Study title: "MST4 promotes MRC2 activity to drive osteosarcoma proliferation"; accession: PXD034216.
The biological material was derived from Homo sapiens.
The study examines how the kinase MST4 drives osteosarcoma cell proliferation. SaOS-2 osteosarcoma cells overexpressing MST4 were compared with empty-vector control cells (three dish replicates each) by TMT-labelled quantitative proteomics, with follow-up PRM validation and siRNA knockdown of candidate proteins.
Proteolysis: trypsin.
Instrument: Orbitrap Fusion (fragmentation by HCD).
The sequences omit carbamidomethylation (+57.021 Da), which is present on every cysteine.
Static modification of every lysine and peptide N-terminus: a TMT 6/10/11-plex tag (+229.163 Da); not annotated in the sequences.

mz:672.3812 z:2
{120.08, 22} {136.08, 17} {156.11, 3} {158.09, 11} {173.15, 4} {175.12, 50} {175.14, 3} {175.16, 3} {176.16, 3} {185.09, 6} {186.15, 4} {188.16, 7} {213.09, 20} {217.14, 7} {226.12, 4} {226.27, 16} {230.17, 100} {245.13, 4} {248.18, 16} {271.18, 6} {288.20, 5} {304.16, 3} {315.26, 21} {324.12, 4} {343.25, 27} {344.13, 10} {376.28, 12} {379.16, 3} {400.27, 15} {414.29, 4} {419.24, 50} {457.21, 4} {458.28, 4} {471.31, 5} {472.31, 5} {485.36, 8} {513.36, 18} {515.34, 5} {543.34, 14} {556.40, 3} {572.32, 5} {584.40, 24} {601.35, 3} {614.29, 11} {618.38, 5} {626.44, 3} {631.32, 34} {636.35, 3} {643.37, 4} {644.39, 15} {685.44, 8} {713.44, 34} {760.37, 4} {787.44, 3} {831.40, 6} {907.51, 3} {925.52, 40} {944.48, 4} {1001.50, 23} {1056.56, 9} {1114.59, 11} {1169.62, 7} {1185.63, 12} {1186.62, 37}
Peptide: LGLAEPDMLR (prob. 0.99)
Modified residues: only the fixed ones
Chemical formula: C56[13C]4H103N14[15N]O17S
Calculated monoisotopic mass: 1342.7482 Da
Share of listed intensity explained: 68%
Backbone bonds with an ion: 8 of 9
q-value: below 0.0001
Species: Homo sapiens
Precursor neutral mass: 1342.748 Da
Ions assigned:
158.09,y1-17
175.12,y1
185.09,internal PD-28
213.09,internal PD
217.14,internal ML-28
230.17,intact tag
245.13,internal ML
271.18,y2-17
288.20,y2
315.26,a1
343.25,b1
344.13,internal PDM
400.27,b2
419.24,y3
457.21,internal PDML
485.36,a3
513.36,b3
556.40,a4
584.40,b4
614.29,y5-17
631.32,y5
685.44,a5
713.44,b5
760.37,y6
831.40,y7
907.51,b7-18
925.52,b7
944.48,y8
1001.50,y9
1056.56,b8